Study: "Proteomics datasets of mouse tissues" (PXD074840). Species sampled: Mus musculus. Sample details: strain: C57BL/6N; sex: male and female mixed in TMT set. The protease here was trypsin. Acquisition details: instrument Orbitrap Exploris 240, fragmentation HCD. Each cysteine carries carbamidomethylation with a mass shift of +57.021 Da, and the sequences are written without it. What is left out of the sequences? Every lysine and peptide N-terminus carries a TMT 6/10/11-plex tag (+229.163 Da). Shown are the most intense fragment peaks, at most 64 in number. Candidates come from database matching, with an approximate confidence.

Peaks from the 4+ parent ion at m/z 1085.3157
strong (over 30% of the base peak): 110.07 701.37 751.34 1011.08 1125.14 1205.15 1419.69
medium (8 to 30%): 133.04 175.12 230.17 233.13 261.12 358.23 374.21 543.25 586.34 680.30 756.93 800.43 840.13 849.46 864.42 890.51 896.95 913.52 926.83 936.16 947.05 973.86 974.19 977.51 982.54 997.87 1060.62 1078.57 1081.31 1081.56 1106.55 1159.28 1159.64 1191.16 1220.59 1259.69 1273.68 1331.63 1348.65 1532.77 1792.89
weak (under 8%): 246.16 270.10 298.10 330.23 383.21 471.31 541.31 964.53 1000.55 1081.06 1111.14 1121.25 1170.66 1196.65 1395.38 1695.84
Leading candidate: QIDDVLSVASVRPAVLQVECHPYLAQNELIAHCHAR
Estimated confidence: firm, 99%
Alternative assignments: none close
Formula: C186[13C]4H306N55[15N]O56S2
Theoretical neutral mass: 4337.2364 Da
Precursor error: -0.6 ppm
Explained intensity: 88%
From protein: Aldo-keto reductase family 1 member A1 (Akr1a1, Q9JII6)
Position in protein: 168-203
Taxon: Mus musculus
Peak identities:
175.12: y_1
246.16: y_2
383.21: y_3
543.25: y_4
680.30: y_5
751.34: y_6
864.42: y_7
977.51: y_8
1106.55: y_9
1220.59: y_10
1348.65: y_11
1419.69: y_12
1532.77: y_13
1695.84: y_14
1792.89: y_15
896.95: y_15^2
358.23: b_1
471.31: b_2
586.34: b_3
701.37: b_4
800.43: b_5
913.52: b_6
1000.55: b_7
1170.66: b_9
756.93: b_12^2
890.51: b_15^2
947.05: b_16^2
1011.08: b_17^2
1060.62: b_18^2
1125.14: b_19^2
1205.15: b_20^2
1273.68: b_21^2
849.46: b_21^3
936.16: b_23^3
973.86: b_24^3
1121.25: b_28^3
1196.65: b_30^3
1331.63: y_11-NH3
982.54: b_7-H2O
330.23: a_1
1081.06: prec-NH3^4
233.13: int. PY-CO
261.12: int. PY
270.10: int. CH-CO
298.10: int. CH
374.21: int. PYL
110.07: immonium H
133.04: immonium C(cam)
230.17: whole tag
974.19: b_24^3 13C
1081.31: prec-NH3^4 13C
1081.56: prec-NH3^4 13C2